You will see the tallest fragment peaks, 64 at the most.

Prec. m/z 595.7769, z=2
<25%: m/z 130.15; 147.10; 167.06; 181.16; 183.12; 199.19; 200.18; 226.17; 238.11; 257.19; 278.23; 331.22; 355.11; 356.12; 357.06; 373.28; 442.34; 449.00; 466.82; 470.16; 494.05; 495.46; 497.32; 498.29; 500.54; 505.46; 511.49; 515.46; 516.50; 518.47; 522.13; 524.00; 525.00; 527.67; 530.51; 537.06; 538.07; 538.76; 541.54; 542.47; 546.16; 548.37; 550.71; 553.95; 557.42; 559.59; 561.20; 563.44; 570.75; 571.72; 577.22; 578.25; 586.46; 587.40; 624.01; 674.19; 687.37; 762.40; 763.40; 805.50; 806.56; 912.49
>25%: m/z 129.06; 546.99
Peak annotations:
* 147.10 = y1
* 331.22 = y3
* 687.37 = y7
* 912.49 = y9
* 505.46 = y10^2
* 129.06 = y1-H2O
* 181.16 = b2-H3PO4
* 278.23 = b3-H3PO4
* 762.40 = b8-H3PO4
* 546.99 = p-H3PO4^2
Likeliest peptide: T[Phospho]PPKSPGDPSK (prob. 95%)
Modified residues: phosphorylation on T1; Formula: C48H80N13O20P; Mass error: +1.0 ppm; Bonds covered: 5 of 10; Source protein: Tubulin polymerization-promoting protein (TPPP, O94811); Residues: 14-24; Protein's organism: Homo sapiens

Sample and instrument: Taxon: Homo sapiens. The sample: material: fresh frozen brain tissue; clinical group: normal brain. The instrument in this experiment was Orbitrap Fusion Lumos. Fragment masses are of low resolution, good to about 0.5 m/z.